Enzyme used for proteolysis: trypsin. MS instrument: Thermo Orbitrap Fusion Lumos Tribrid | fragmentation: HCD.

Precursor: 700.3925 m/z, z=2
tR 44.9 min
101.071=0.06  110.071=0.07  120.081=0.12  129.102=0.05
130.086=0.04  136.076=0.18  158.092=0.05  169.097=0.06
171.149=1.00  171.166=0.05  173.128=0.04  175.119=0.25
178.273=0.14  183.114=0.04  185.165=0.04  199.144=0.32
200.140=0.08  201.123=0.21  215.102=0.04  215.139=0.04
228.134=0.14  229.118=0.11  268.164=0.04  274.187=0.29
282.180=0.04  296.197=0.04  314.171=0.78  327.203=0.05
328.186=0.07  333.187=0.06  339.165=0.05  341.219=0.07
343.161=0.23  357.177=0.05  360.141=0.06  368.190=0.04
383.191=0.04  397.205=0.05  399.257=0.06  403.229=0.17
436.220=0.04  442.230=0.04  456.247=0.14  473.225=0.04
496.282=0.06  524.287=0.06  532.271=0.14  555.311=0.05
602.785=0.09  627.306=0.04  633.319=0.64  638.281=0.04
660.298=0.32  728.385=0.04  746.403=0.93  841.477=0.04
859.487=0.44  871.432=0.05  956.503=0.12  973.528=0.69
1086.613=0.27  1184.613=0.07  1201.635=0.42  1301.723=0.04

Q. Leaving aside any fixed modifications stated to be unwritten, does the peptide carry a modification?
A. None to report.

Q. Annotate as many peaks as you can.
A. 175.119 = y1 +R, 274.187 = y2 +V, 403.229 = y3 +E, 532.271 = y4 +E, 633.319 = y5 +T, 746.403 = y6 +L, 859.487 = y7 +L, 973.528 = y8 +N, 1086.613 = y9 +L, 1201.635 = y10 +D, 199.144 = b2 +VV, 314.171 = b3 +D, 158.092 = y1-NH3, 728.385 = y6-H2O, 841.477 = y7-H2O, 956.503 = y8-NH3, 1184.613 = y10-NH3, 171.149 = a2, 200.140 = int(LN-CO), 201.123 = int(DL-CO), 215.102 = int(VD), 215.139 = int(LT), 228.134 = int(LN), 229.118 = int(DL), 328.186 = int(VDL), 341.219 = int(LNL), 343.161 = int(DLN), 360.141 = int(TEE), 442.230 = int(VDLN), 456.247 = int(DLNL), 473.225 = int(LTEE)

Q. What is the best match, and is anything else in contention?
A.
* VVDLNLLTEEVR, probability 99%

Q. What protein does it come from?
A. Platelet-derived growth factor C (PDGFC, Q9NRA1), residues 235 to 246.